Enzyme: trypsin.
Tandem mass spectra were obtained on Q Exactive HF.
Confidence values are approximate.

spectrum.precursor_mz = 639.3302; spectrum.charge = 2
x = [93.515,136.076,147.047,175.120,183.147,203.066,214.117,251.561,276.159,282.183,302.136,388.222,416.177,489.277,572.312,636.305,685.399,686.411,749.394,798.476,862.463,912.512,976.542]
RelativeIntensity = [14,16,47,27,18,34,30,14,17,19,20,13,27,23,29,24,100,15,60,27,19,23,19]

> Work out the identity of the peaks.
175.120: y1 +R | 489.277: y4 +TVN | 636.305: y5 +M(+15.99) | 749.394: y6 +L | 976.542: y8 +NI | 203.066: b2 +SD | 302.136: b3 +V | 416.177: b4 +N | 572.312: y5-CH4SO | 685.399: y6-CH4SO

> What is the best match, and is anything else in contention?
SDVNILM(+15.99)TVNR
How sure: high
Lower-ranked matches: SDVNIIM(+15.99)TVNR [very low]

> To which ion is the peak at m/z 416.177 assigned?
Peak m/z 416.177 -> b4: the first 4 residues (SDVN), charge 1+.

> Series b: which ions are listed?
b2, b3 and b4.